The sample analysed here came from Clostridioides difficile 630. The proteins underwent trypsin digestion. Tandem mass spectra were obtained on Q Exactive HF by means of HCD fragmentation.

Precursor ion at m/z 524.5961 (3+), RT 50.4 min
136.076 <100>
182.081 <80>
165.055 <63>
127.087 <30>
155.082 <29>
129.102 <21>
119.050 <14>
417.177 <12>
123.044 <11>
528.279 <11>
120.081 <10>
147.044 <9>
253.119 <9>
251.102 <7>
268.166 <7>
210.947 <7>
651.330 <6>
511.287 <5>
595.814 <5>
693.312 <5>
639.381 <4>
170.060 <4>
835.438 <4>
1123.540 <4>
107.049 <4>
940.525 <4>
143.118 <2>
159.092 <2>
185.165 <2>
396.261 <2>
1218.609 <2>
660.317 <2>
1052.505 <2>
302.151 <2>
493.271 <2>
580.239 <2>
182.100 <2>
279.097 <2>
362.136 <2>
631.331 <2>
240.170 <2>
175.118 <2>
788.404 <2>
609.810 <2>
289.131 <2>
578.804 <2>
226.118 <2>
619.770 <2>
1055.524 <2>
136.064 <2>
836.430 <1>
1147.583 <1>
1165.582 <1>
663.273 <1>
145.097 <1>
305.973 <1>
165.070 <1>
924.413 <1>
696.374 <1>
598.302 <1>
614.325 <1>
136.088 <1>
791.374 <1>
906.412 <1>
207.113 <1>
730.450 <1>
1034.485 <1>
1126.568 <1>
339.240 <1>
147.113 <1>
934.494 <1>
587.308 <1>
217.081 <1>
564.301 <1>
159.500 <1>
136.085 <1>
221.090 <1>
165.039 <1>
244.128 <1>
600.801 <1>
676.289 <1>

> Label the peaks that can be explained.
| m/z | ion |
|---|---|
| 182.081 | y1 |
| 253.119 | y2 |
| 155.082 | b2 |
| 268.166 | b3 |
| 396.261 | b4 |
| 511.287 | b5 |
| 639.381 | b6 |
| 940.525 | b9 |
| 528.279 | b10++ |
| 1218.609 | b11 |
| 609.810 | b11++ |
| 600.801 | b11-H2O++ |
| 651.330 | b12-H2O++ |
| 127.087 | a2 |
| 240.170 | a3 |
| 244.128 | int(KD) |
| 251.102 | int(DY-CO) |
| 279.097 | int(DY) |
| 302.151 | int(PGF) |
| 339.240 | int(PLK) |
| 417.177 | int(PGFD) |
| 580.239 | int(PGFDY) |
| 120.081 | imm F |
| 136.076 | imm Y |

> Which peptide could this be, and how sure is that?
* GPLKDKPGFDYTAY: high

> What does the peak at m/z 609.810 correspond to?
m/z 609.810 is identified as b11++, representing the first 11 residues (GPLKDKPGFDY), charge 2+.